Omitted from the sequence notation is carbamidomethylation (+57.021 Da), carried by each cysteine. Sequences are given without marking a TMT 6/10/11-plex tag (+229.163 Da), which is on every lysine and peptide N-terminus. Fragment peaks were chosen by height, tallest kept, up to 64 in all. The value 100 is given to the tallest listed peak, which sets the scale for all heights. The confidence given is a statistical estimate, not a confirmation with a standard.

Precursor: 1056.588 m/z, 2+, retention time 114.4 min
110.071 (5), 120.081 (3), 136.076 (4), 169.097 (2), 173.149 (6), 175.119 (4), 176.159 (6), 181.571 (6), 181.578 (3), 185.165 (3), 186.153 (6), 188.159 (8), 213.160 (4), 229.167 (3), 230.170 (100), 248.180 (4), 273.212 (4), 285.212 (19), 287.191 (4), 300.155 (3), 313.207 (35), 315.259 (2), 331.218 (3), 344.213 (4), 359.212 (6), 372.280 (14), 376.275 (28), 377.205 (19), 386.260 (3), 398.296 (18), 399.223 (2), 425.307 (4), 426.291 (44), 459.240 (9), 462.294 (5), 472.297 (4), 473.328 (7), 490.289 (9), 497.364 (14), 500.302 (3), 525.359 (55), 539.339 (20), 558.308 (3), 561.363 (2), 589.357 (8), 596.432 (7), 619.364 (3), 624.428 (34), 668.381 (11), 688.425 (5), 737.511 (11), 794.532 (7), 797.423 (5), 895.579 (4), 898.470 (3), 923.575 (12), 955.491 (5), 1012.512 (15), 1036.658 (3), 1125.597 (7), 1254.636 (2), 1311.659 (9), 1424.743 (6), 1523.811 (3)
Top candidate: M[Oxidation]IVVLGEIGGTEEYK
Reliability: secure
Matched intensity: 65% | Cleavages seen: 14 of 14 | Protein match: ATP-citrate synthase (Acly, Q91V92) | Species: Mus musculus | Measured neutral mass: 2111.161 Da
Labelled peaks: 136.076 [immonium Y], 230.170 [tag ion], 300.155 [LGE internal], 376.275 [y1], 377.205 [b1], 399.223 [VLGE internal], 426.291 [b2-CH4SO], 462.294 [a2], 490.289 [b2], 525.359 [b3-CH4SO], 539.339 [y2], 561.363 [a3], 589.357 [b3], 624.428 [b4-CH4SO], 668.381 [y3], 688.425 [b4], 737.511 [b5-CH4SO], 794.532 [b6-CH4SO], 797.423 [y4], 898.470 [y5], 923.575 [b7-CH4SO], 955.491 [y6], 1012.512 [y7], 1036.658 [b8-CH4SO], 1125.597 [y8], 1254.636 [y9], 1311.659 [y10], 1424.743 [y11], 1523.811 [y12]

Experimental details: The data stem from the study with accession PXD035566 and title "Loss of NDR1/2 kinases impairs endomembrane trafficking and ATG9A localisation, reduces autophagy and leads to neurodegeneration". Organism: Mus musculus. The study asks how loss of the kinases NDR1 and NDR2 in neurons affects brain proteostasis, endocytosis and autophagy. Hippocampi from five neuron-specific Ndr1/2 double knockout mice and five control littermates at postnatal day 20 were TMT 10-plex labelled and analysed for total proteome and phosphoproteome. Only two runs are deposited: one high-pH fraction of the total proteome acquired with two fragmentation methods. Sample conditions: strain: C57BL/6J background; material: hippocampus; time: postnatal day 20; extract: total proteome (phospho-enrichment flow-through), high-pH reversed-phase fraction; tmt mix: 5 control and 5 Ndr1/2 double knockout hippocampi; fraction: high-pH fraction 4. enzyme=trypsin. Peptides were fragmented with HCD and the spectra were recorded on Orbitrap Eclipse.